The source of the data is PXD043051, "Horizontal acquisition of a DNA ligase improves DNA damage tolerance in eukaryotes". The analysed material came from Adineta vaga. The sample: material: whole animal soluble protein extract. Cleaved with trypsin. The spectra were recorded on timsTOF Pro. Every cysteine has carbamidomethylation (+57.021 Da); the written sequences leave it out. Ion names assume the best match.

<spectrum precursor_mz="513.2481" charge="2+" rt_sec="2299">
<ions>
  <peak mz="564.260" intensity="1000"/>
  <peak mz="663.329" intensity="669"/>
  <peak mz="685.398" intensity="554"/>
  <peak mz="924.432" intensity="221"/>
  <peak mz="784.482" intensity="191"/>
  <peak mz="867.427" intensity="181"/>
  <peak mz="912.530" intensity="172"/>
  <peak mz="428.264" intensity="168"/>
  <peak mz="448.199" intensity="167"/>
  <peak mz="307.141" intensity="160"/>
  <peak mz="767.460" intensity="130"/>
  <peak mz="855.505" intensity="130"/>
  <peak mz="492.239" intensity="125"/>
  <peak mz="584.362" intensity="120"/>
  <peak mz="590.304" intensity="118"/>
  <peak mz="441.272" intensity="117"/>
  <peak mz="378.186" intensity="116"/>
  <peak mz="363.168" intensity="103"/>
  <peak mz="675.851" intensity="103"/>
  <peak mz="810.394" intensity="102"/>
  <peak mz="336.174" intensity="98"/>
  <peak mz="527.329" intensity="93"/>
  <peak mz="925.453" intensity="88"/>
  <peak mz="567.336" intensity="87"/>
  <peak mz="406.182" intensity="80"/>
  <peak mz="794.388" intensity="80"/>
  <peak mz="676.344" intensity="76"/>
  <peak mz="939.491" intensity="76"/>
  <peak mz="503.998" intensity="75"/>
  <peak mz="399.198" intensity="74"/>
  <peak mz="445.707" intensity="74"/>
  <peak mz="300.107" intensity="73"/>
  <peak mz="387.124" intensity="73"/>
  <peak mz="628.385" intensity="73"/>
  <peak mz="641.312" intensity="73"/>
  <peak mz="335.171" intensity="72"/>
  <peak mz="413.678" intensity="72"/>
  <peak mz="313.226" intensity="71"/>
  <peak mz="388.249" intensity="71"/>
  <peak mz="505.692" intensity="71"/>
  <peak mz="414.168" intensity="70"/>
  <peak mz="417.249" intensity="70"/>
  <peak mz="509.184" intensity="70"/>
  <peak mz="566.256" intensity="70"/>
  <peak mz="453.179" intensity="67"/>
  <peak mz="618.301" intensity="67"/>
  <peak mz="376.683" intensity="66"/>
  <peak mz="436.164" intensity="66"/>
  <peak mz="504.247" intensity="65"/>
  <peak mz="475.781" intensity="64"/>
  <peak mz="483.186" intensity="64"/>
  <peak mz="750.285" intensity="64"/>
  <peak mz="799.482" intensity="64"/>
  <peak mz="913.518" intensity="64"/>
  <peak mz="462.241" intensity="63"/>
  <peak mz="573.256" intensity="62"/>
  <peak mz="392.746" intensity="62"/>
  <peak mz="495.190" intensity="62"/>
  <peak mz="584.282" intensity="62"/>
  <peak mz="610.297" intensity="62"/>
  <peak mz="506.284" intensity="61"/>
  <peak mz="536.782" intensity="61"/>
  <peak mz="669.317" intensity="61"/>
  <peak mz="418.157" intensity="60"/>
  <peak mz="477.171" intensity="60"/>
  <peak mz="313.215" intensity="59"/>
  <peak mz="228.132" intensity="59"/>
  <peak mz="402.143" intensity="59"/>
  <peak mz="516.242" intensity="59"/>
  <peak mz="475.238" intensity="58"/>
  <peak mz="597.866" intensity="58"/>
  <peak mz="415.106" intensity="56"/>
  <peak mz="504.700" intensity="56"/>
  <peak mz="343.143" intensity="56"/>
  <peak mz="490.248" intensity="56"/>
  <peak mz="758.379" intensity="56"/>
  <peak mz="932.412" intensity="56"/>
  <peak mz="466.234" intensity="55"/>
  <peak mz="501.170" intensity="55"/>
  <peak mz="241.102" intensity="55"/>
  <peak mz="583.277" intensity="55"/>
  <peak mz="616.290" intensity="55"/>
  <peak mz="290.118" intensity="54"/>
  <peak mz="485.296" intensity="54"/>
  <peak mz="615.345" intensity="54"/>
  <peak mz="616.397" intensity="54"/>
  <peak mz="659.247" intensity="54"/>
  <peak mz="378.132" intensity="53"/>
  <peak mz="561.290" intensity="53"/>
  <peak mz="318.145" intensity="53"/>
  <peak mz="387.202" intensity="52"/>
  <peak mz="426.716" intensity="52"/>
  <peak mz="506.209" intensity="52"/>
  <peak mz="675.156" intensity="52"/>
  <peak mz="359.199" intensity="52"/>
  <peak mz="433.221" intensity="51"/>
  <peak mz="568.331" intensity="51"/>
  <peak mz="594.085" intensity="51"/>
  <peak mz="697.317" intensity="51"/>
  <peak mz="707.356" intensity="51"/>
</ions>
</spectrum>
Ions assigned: y(2)-NH3 = 290.118 | y(2) = 307.141 | a(4) = 335.171 | b(4) = 363.168 | y(3) = 378.186 | int WAC = 418.157 | int FVW = 433.221 | b(5) = 462.241 | int GFVW = 490.248 | precursor-H2O²⁺ = 504.247 | y(4) = 564.260 | y(5) = 663.329 | y(6) = 810.394 | y(7) = 867.427 | y(8) = 924.432
Interpretation: TGGFVWACK (high)
Share of listed intensity explained: 31% | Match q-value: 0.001 | Observed mass: 1024.482 Da | Residues the ladder does not order: C8-K9